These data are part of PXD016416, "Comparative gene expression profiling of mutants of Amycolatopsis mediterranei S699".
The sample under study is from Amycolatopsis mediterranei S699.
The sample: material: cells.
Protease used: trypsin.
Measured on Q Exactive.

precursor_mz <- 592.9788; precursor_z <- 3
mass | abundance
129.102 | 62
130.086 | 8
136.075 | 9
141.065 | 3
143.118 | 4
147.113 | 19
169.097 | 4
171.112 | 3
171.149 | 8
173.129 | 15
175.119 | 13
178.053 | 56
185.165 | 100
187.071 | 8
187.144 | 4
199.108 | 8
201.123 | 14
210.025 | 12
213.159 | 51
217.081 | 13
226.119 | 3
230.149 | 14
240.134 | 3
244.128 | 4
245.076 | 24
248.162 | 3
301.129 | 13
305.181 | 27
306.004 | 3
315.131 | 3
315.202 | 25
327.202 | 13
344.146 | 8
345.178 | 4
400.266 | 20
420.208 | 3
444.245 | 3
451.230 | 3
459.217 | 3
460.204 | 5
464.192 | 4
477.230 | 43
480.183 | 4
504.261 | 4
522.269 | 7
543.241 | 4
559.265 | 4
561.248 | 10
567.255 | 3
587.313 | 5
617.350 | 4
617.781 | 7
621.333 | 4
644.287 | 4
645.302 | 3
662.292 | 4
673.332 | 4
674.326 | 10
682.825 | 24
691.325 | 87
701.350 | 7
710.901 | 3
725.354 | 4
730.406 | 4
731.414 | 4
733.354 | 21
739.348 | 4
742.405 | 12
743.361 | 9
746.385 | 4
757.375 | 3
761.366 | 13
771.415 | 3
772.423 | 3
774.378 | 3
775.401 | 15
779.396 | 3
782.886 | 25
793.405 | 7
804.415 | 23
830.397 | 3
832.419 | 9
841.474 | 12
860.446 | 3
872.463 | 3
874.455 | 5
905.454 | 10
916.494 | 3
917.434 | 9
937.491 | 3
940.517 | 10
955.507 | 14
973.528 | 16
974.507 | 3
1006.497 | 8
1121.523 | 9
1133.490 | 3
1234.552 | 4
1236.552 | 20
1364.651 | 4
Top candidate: IVVTKDDTTIVDGDGTK (prob. 99%)
Modified residues: none
Monoisotopic mass: 1775.9153 Da
Matched intensity: 59%
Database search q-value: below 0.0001
From protein: Chaperonin GroEL (groEL, A0A9R0U687)
Species: Amycolatopsis mediterranei
Observed mass: 1775.915 Da
Stretches of unproven order: V11-D12
Assignments:
mz,ion
129.102,y1-H2O
130.086,y1-NH3
147.113,y1
173.129,internal VT-CO
185.165,a2
201.123,internal VT
213.159,b2
217.081,internal DT
230.149,y2-H2O
244.128,internal KD
248.162,y2
305.181,y3
345.178,internal TKD
420.208,y4
444.245,internal VTKD
459.217,y5-H2O
460.204,y5-NH3
477.230,y5
587.313,precursor-NH3^3+
674.326,y13-NH3^2+
682.825,y13^2+
691.325,y7
733.354,y14^2+
771.415,b7
772.423,b7 isotope
774.378,y15-NH3^2+
782.886,y15^2+
804.415,y8
832.419,y16^2+
872.463,b8
905.454,y9
955.507,b9-H2O
973.528,b9
1006.497,y10
1121.523,y11
1236.552,y12
1364.651,y13